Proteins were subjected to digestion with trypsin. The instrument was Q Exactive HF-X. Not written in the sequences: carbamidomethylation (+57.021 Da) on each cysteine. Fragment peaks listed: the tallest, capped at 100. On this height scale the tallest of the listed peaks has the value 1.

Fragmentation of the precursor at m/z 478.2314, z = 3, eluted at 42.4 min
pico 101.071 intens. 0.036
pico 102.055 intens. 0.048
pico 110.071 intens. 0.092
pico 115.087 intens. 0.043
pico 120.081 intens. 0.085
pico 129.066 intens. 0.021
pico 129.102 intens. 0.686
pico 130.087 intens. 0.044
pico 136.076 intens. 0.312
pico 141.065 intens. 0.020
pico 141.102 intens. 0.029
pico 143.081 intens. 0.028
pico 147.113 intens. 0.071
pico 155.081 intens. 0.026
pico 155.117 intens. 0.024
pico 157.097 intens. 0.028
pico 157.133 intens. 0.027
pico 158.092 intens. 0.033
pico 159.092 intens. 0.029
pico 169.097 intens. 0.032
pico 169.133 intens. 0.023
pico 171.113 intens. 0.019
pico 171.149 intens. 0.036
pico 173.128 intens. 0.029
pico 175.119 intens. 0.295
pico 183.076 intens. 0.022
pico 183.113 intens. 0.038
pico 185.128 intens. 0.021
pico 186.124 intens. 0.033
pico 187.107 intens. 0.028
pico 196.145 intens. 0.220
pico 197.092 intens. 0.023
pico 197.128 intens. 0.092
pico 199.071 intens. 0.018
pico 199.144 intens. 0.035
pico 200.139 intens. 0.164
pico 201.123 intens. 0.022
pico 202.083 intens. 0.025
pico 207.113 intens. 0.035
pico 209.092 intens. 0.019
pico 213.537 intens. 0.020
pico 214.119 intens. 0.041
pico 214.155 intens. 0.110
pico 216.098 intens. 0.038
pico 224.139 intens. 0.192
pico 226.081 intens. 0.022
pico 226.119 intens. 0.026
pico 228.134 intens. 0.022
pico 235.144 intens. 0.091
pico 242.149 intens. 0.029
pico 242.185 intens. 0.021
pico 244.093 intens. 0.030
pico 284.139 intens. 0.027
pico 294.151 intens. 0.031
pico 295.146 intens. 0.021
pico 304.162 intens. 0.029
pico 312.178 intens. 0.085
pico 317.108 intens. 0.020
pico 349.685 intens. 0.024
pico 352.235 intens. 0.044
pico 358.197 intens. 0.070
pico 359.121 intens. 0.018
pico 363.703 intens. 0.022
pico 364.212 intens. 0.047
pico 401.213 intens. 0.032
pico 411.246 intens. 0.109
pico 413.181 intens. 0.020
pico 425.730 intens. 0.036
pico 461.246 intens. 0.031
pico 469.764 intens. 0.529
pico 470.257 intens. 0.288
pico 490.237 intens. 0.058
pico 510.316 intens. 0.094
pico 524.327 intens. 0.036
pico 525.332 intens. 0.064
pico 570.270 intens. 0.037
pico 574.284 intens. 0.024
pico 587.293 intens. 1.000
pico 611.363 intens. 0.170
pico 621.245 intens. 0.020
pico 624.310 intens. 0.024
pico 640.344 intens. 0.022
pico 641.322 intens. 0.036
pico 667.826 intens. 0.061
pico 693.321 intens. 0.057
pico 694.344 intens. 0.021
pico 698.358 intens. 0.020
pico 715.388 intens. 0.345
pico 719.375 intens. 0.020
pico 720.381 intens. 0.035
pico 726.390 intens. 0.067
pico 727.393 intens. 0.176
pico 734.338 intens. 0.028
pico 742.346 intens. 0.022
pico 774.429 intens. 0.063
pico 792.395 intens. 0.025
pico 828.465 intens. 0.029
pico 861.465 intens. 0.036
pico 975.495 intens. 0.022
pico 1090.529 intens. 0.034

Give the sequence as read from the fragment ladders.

From precursor m/z 478.2314 and charge 3+, the neutral mass comes to 1431.672 Da.

From a start of water plus a proton (19.018), the y ions read from the C-terminal end:
y1 175.119: +156.101 = R
y2 312.178: +137.059 = H
y3 411.246: +99.068 = V
y4 510.316: +99.070 = V
y5 611.363: +101.047 = T
y6 774.429: +163.066 = Y
y7 861.465: +87.036 = S
y8 975.495: +114.030 = N
y9 1090.529: +115.034 = D
The gap from the last y ion to the whole peptide (MH+) is 342.15, which corresponds to an unresolved gap

So far the sequence reads (342.15 Da)DNSYTVVHR, with masses in place of the unread parts.

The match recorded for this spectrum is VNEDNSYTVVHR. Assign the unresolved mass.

342.15 = VNE (calculated 342.154)
Whole peptide: calculated 1431.674 Da, measured 1431.672.

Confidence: 0.99
Fragment assignments: 102.055 -> imm E | 110.071 -> imm H | 136.076 -> imm Y | 158.092 -> y(1)-NH3 | 175.119 -> y(1) | 186.124 -> a(2) | 197.092 -> b(2)-NH3 | 214.119 -> b(2) | 312.178 -> y(2) | 411.246 -> y(3) | 510.316 -> y(4) | 611.363 -> y(5) | 774.429 -> y(6) | 861.465 -> y(7) | 975.495 -> y(8) | 1090.529 -> y(9)